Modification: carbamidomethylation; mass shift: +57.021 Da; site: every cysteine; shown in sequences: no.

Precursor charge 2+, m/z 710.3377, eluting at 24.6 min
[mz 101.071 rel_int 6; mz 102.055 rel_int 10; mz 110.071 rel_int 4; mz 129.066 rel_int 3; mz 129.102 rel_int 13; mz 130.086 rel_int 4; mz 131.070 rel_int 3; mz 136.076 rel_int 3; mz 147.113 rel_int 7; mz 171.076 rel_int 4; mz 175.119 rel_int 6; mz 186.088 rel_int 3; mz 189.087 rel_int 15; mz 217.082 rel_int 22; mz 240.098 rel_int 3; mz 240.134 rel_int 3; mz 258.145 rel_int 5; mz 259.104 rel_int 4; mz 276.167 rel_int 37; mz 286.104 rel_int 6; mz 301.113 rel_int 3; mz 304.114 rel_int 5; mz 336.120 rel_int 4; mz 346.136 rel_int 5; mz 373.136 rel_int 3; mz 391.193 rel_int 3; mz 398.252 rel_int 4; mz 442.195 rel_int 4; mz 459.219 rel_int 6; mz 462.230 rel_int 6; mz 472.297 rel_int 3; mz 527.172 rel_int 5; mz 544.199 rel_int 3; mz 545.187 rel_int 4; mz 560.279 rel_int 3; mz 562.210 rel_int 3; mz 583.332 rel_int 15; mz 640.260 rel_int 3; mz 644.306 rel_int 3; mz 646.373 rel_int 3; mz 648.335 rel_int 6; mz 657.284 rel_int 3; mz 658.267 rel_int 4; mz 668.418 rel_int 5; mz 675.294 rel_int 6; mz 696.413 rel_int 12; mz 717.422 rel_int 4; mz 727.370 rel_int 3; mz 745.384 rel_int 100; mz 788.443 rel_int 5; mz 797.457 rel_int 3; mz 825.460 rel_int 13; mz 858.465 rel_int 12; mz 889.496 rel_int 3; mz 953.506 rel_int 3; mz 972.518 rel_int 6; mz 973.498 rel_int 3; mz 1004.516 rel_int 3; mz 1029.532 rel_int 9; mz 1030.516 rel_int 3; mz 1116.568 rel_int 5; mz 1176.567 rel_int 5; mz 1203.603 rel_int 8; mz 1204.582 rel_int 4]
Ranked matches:
- SESSGNLPSVADTR (very high)
PTMs: none
Molecular formula: C56H94N18O25
Calculated monoisotopic mass: 1418.6638 Da
Error: -2.0 ppm
Bond coverage: 11 of 13
From protein: A-kinase anchor protein 1, mitochondrial (Akap1, O08715)
Order not fixed by the main ion series: S1-E2, S9-V10
Annotation:
745.384 y7
276.167 y2
217.082 b2
189.087 a2
858.465 y8
102.055 Imm-E
1029.532 y10
1203.603 y12
462.230 y4
675.294 b7
175.119 y1
972.518 y9
648.335 y6
286.104 b3-H2O
1116.568 y11
304.114 b3
258.145 int. SVA
346.136 int. SSGN
545.187 b6-NH3
259.104 int. SGN
658.267 b7-NH3
240.134 int. SVA-H2O
544.199 b6-H2O
391.193 y3
657.284 b7-H2O
727.370 y7-H2O
373.136 b4-H2O
562.210 b6
Probable second peptide in the scan: RLQGQLEQGDDTAAEKLEK [z=3] - y1 147.113, b3 398.252, b5 583.332, y5 646.373, b6 696.413, b7 825.460, y8 889.496, y11 1176.567

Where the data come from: Sample source (organism): Mus musculus. The protease used was trypsin. Mass spectrometer: Q Exactive. Fragmentation method: HCD.